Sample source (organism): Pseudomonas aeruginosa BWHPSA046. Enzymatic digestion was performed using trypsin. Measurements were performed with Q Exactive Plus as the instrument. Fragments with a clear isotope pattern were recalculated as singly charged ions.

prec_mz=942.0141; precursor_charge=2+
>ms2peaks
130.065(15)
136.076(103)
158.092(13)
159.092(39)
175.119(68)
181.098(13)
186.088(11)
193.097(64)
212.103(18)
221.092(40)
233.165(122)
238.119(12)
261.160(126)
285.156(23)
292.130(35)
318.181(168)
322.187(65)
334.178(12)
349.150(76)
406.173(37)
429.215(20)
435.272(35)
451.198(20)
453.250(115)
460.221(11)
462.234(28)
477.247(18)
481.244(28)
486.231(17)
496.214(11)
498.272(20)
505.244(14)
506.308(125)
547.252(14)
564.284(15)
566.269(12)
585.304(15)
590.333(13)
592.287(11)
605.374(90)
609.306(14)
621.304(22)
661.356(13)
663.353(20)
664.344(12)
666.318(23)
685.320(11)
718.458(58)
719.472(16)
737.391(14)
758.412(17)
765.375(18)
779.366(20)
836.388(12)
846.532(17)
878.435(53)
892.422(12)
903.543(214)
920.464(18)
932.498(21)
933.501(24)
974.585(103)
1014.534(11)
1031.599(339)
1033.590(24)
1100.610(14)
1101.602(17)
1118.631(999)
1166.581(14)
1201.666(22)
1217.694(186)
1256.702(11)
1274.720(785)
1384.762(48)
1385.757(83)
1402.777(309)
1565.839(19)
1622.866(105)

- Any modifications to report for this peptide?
  None to report.

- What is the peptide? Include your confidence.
  1. FLGYQGVSGAGQIVALFR [almost certain]

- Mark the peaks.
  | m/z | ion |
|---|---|
| 136.076 | imm Y |
| 158.092 | y1-NH3+ |
| 175.119 | y1+ |
| 186.088 | int QG |
| 193.097 | int GY-CO |
| 221.092 | int GY |
| 233.165 | a2+ |
| 261.160 | b2+ |
| 285.156 | int QGV |
| 292.130 | int YQ |
| 318.181 | b3+ |
| 322.187 | y2+ |
| 334.178 | int LGY |
| 349.150 | int GYQ |
| 406.173 | int GYQG |
| 435.272 | y3+ |
| 453.250 | a4+ |
| 462.234 | int LGYQ |
| 481.244 | b4+ |
| 506.308 | y4+ |
| 605.374 | y5+ |
| 609.306 | b5+ |
| 666.318 | b6+ |
| 718.458 | y6+ |
| 892.422 | b9-NH3+ |
| 903.543 | y8+ |
| 933.501 | prec-NH3++ |
| 974.585 | y9+ |
| 1031.599 | y10+ |
| 1100.610 | y11-H2O+ |
| 1101.602 | y11-NH3+ |
| 1118.631 | y11+ |
| 1217.694 | y12+ |
| 1256.702 | y13-H2O+ |
| 1274.720 | y13+ |
| 1384.762 | y14-H2O+ |
| 1385.757 | y14-NH3+ |
| 1402.777 | y14+ |
| 1565.839 | y15+ |
| 1622.866 | y16+ |

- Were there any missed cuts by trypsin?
  The peptide contains none.

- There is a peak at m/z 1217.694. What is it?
  mz=1217.694; ion=y12+; description=the last 12 residues (VSGAGQIVALFR), charge 1+

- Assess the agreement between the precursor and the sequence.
  Calculation gives m/z 942.0123, hence an error of +1.9 ppm.

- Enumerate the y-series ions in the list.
  y1, y2, y3, y4, y5, y6, y8, y9, y10, y11, y12, y13, y14, y15 and y16.